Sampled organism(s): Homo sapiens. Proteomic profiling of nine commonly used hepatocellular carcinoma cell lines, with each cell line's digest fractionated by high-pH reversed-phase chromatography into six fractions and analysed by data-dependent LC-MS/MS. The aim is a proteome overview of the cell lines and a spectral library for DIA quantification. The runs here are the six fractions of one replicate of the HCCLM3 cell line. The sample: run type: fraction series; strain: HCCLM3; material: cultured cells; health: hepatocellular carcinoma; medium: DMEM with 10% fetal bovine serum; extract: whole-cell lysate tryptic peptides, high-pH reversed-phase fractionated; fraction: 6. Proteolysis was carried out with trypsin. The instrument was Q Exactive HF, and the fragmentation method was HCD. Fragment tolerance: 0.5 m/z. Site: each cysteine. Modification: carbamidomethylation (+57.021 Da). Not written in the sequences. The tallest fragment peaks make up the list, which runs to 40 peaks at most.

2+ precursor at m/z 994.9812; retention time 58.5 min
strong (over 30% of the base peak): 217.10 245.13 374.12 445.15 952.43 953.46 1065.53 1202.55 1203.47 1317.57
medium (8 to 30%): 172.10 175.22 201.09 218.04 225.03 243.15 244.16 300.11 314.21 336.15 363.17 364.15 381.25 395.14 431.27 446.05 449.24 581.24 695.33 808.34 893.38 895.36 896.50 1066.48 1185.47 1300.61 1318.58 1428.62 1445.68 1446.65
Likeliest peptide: MIEAVQN[Deamidated]HIGSLNWGYR
Match probability: 95%
Formula: C88H133N25O26S; Calculated monoisotopic mass: 1987.9574 Da; Mass error: -4.8 ppm; Cleavages seen: 14 of 16; Protein match: Thioredoxin reductase 1, cytoplasmic (TXNRD1, Q16881); Position in protein: 251-267; Taxon: Homo sapiens; Order taken from the database: M1-I2, G15-Y16
Ion assignments:
175.22 y1
395.14 y3
581.24 y4
695.33 y5
808.34 y6
895.36 y7
952.43 y8
1065.53 y9
1202.55 y10
1317.57 y11
1445.68 y12
245.13 b2
374.12 b3
445.15 b4
1185.47 y10-NH3
1300.61 y11-NH3
1428.62 y12-NH3
217.10 a2
446.05 b4 isotope
896.50 y7 isotope
953.46 y8 isotope
1066.48 y9 isotope
1203.47 y10 isotope
1318.58 y11 isotope
1446.65 y12 isotope